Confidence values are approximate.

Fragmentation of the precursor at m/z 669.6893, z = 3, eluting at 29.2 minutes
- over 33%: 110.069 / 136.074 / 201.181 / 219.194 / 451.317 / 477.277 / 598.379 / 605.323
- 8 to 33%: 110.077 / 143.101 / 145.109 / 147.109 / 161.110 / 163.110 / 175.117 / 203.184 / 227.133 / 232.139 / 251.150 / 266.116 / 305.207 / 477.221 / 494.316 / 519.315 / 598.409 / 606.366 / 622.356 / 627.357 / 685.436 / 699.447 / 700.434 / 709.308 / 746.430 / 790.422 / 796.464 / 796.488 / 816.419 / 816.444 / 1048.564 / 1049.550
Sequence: (ac)-ALLHQQTVDYPTFK(itraq8) - fairly confident
Calculated monoisotopic mass: 2006.0780 Da
Error: -15.9 ppm
Protein's organism: Arachis hypogaea
Precursor neutral mass: 2006.046 Da
Peak assignments:
451.317	y1
598.379	y2
699.447	y3
796.488	y4
477.277	b4
816.444	b7-H2O
110.069	immonium H
136.074	immonium Y

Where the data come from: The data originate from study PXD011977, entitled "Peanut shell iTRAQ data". The sample under study is from Arachis hypogaea. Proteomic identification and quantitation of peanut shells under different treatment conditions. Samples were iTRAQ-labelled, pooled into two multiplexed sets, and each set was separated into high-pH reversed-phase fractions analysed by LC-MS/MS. Conditions of this sample: run type: fraction series; material: shell; extract: high-pH reversed-phase peptide fraction; itraq channels: mixed treatment conditions. Proteolysis: trypsin. Instrument of acquisition: TripleTOF 5600.